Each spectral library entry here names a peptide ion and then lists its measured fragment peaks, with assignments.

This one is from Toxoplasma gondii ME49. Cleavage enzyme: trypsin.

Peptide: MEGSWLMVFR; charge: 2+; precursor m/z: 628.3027
147.11 ... 7,
159.09 ... 16 <immonium W>,
169.13 ... 11,
175.12 ... 11 <y1>,
188.07 ... 9,
197.13 ... 11,
215.14 ... 9,
226.12 ... 11,
233.10 ... 27 <a2>,
243.15 ... 13,
261.09 ... 30 <b2>,
313.13 ... 7,
318.11 ... 8 <b3>,
322.19 ... 13 <y2>,
421.26 ... 16 <y3>,
455.75 ... 7,
464.52 ... 9,
472.71 ... 7,
501.49 ... 7,
507.26 ... 25,
508.04 ... 7,
522.10 ... 8,
524.73 ... 7,
530.34 ... 10,
537.29 ... 11,
552.30 ... 28 <y4>,
553.78 ... 10 <y9-H2O²⁺>,
559.15 ... 7,
578.64 ... 9,
594.51 ... 13,
599.79 ... 8,
601.53 ... 7,
606.84 ... 7,
610.33 ... 16,
646.85 ... 12,
648.37 ... 11,
658.31 ... 7,
659.39 ... 30,
661.37 ... 7,
665.38 ... 39 <y5>,
682.87 ... 8,
705.88 ... 8,
712.38 ... 7,
714.05 ... 7,
719.34 ... 9,
727.41 ... 8,
756.41 ... 8,
772.47 ... 27,
776.38 ... 8,
782.46 ... 9,
786.95 ... 12,
801.40 ... 10,
803.92 ... 7,
804.42 ... 8,
817.40 ... 18,
851.46 ... 31 <y6>,
885.55 ... 11,
915.45 ... 7,
938.49 ... 19 <y7>,
948.05 ... 9,
995.51 ... 100 <y8>,
1013.52 ... 9,
1070.08 ... 10,
1124.56 ... 24 <y9>
Confidence: 0.99

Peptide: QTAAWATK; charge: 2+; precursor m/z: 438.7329
147.11 ... 32 <y1>,
159.09 ... 25 <immonium W>,
169.06 ... 9,
175.12 ... 20,
185.16 ... 18,
199.18 ... 13,
227.18 ... 9,
248.16 ... 20 <y2>,
258.14 ... 9,
266.12 ... 10,
284.12 ... 9 <b3-NH3>,
285.14 ... 8,
289.16 ... 12,
317.16 ... 15,
319.20 ... 38 <y3>,
329.16 ... 16 <internal AAW>,
333.18 ... 14,
337.15 ... 11,
337.69 ... 10,
355.16 ... 11 <b4-NH3>,
356.17 ... 9,
371.21 ... 15,
382.23 ... 15,
385.20 ... 9,
390.20 ... 20,
403.22 ... 13,
405.71 ... 14,
420.72 ... 18,
426.89 ... 9,
427.26 ... 10,
427.76 ... 13,
429.73 ... 100 <prec-H2O²⁺>,
462.24 ... 13,
472.72 ... 11,
476.25 ... 17,
477.74 ... 9,
478.25 ... 11,
479.72 ... 14,
494.72 ... 9,
502.23 ... 10,
505.28 ... 28 <y4>,
515.27 ... 10,
518.30 ... 20,
519.27 ... 13,
520.60 ... 15,
531.24 ... 19,
544.25 ... 10,
550.80 ... 10,
551.28 ... 16,
576.31 ... 18 <y5>,
601.33 ... 9,
611.29 ... 11 <b6-H2O>,
619.30 ... 13,
634.34 ... 13,
647.35 ... 25 <y6>,
650.35 ... 15,
659.30 ... 10,
669.29 ... 9,
674.38 ... 10,
706.38 ... 13,
730.40 ... 10,
734.38 ... 10,
748.41 ... 23,
783.44 ... 9
Confidence: 0.99

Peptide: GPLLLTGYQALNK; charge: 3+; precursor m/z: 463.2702
147.11 ... 24 <y1>,
155.08 ... 27 <b2>,
157.13 ... 9,
185.09 ... 11,
185.16 ... 11,
193.10 ... 19,
199.18 ... 15,
201.12 ... 10,
215.14 ... 14,
229.12 ... 12,
232.11 ... 19,
240.17 ... 12 <a3>,
242.15 ... 18,
244.13 ... 11 <y2-NH3>,
257.16 ... 13,
258.14 ... 12,
260.11 ... 26,
261.16 ... 29 <y2>,
268.17 ... 34 <b3>,
275.17 ... 22,
278.17 ... 10,
289.19 ... 14,
328.19 ... 13,
353.25 ... 28 <a4>,
359.17 ... 13,
371.19 ... 23,
374.24 ... 38 <y3>,
381.25 ... 23 <b4>,
385.23 ... 16,
388.26 ... 15,
440.21 ... 11,
440.25 ... 9,
445.28 ... 71 <y4>,
445.34 ... 10,
447.74 ... 10 <y8²⁺>,
472.28 ... 14,
488.22 ... 25,
492.76 ... 11,
494.33 ... 16 <b5>,
499.29 ... 28,
517.30 ... 78,
521.31 ... 10,
531.22 ... 11,
534.95 ... 13,
539.32 ... 10,
555.33 ... 11,
556.31 ... 47 <y5-NH3>,
559.26 ... 33,
573.34 ... 57 <y5>,
577.37 ... 9 <b6-H2O>,
602.30 ... 15,
627.35 ... 16,
628.33 ... 59,
630.29 ... 64,
634.39 ... 21 <b7-H2O>,
645.36 ... 100,
652.40 ... 12 <b7>,
736.40 ... 17 <y6>,
741.41 ... 11,
758.44 ... 39,
776.39 ... 13 <y7-NH3>,
793.42 ... 31 <y7>,
815.47 ... 20 <b8>,
894.47 ... 12 <y8>
Confidence: 0.99

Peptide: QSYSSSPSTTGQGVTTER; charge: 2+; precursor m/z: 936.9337
175.12 ... 7 <y1>,
198.09 ... 5 <b2-H2O>,
216.10 ... 11 <b2>,
361.15 ... 6 <b3-H2O>,
379.16 ... 6 <b3>,
421.17 ... 9,
431.16 ... 6,
449.17 ... 9 <b4-NH3>,
500.18 ... 6,
506.26 ... 14 <y4>,
507.22 ... 6,
586.23 ... 6,
587.21 ... 5,
603.31 ... 6,
604.24 ... 11,
609.24 ... 5,
616.24 ... 5,
617.31 ... 26 <y12²⁺>,
622.25 ... 7 <b6-H2O>,
640.26 ... 5 <b6>,
662.35 ... 23 <y6>,
689.19 ... 5,
704.03 ... 7,
711.47 ... 5,
716.59 ... 5,
728.08 ... 5,
729.08 ... 5,
736.17 ... 8,
740.12 ... 5,
743.23 ... 6,
751.98 ... 6,
762.54 ... 7,
770.59 ... 5,
774.89 ... 5,
795.55 ... 8,
796.28 ... 5,
802.47 ... 5,
803.05 ... 10,
804.96 ... 5,
809.51 ... 6,
810.08 ... 7,
811.54 ... 8,
813.61 ... 4,
826.17 ... 5,
826.27 ... 5,
829.26 ... 5,
830.26 ... 8,
839.96 ... 6,
843.51 ... 5,
847.43 ... 26 <y8>,
852.56 ... 7,
873.98 ... 5,
880.33 ... 5,
918.92 ... 18,
927.93 ... 40 <prec-H2O²⁺>,
948.47 ... 19 <y9>,
1049.53 ... 6 <y10>,
1136.56 ... 13 <y11>,
1215.60 ... 5 <y12-H2O>,
1233.61 ... 100 <y12>,
1320.64 ... 27 <y13>,
1407.67 ... 14 <y14>,
1494.70 ... 21 <y15>,
1657.76 ... 8 <y16>
Confidence: 0.99

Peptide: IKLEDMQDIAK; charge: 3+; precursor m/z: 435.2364
147.11 ... 29 <y1>,
175.12 ... 26,
200.14 ... 15 <y2-H2O>,
201.12 ... 13 <y2-NH3>,
211.18 ... 10,
212.18 ... 13,
215.14 ... 10 <internal LE-CO>,
218.15 ... 54 <y2>,
219.15 ... 14,
227.07 ... 9,
242.19 ... 17 <b2>,
243.13 ... 12 <internal LE>,
258.16 ... 10,
312.15 ... 10,
319.18 ... 14,
327.70 ... 24,
331.23 ... 14 <y3>,
340.15 ... 9 <internal LED-H2O>,
351.70 ... 10,
353.18 ... 16 <y6²⁺>,
358.16 ... 16 <internal LED>,
385.22 ... 9,
386.62 ... 9,
396.43 ... 11,
397.21 ... 17,
399.22 ... 21,
411.74 ... 10,
417.22 ... 15,
417.35 ... 13,
423.22 ... 9,
426.26 ... 14,
426.94 ... 13,
429.56 ... 13 <prec-NH3³⁺>,
443.74 ... 12,
446.26 ... 100 <y4>,
486.26 ... 18 <internal KLED>,
489.20 ... 11 <internal LEDM>,
499.49 ... 11,
514.25 ... 11,
523.30 ... 15,
536.27 ... 10,
542.27 ... 11,
556.31 ... 11 <y5-H2O>,
557.29 ... 50 <y5-NH3>,
568.28 ... 13,
574.32 ... 61 <y5>,
578.63 ... 10,
581.33 ... 9 <b5-H2O>,
587.29 ... 39 <y10-NH3²⁺>,
593.35 ... 13,
595.81 ... 49 <y10²⁺>,
599.34 ... 64 <b5>,
605.33 ... 17,
622.36 ... 17,
623.36 ... 21,
624.37 ... 9,
630.33 ... 21,
705.36 ... 18 <y6>,
730.38 ... 17 <b6>,
745.36 ... 12,
747.41 ... 10,
756.40 ... 9,
949.43 ... 12 <y8>,
973.47 ... 13 <b8>
Confidence: 0.99

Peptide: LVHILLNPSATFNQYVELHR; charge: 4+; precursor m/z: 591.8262
157.11 ... 17 <y1-H2O>,
175.12 ... 38 <y1>,
185.12 ... 23,
213.12 ... 18,
229.12 ... 44 <internal VE>,
230.12 ... 21,
251.15 ... 17,
272.17 ... 23,
300.15 ... 21,
312.18 ... 32 <y2>,
331.23 ... 17,
350.22 ... 51 <b3>,
379.75 ... 19,
385.25 ... 19,
386.26 ... 22,
388.26 ... 17,
390.19 ... 16,
425.27 ... 35 <y3>,
456.29 ... 49,
457.30 ... 26,
463.31 ... 70 <b4>,
464.25 ... 23,
486.24 ... 23,
521.27 ... 34 <y13³⁺>,
521.63 ... 32,
528.23 ... 26,
530.28 ... 24,
539.28 ... 16,
542.71 ... 18,
546.80 ... 20,
547.95 ... 26,
548.40 ... 18,
554.30 ... 100 <y4>,
555.28 ... 28,
557.97 ... 18,
569.37 ... 21,
570.38 ... 36,
571.35 ... 30 <b11-H2O²⁺>,
573.79 ... 19,
576.39 ... 80 <b5>,
603.32 ... 32 <y9²⁺>,
645.41 ... 17,
653.37 ... 90 <y5>,
653.82 ... 30 <y10²⁺>,
654.34 ... 48,
659.34 ... 26,
689.42 ... 85,
689.85 ... 27,
724.38 ... 27,
728.37 ... 16,
732.43 ... 16,
732.87 ... 25 <y12²⁺>,
733.41 ... 37,
734.43 ... 21,
740.38 ... 20,
758.46 ... 17,
772.88 ... 24 <y13-NH3²⁺>,
781.39 ... 62 <y13²⁺>,
803.51 ... 74 <b7>,
804.48 ... 34,
816.43 ... 45 <y6>,
944.49 ... 36 <y7>,
1041.51 ... 17 <y8-NH3>,
1058.54 ... 31 <y8>
Confidence: 0.99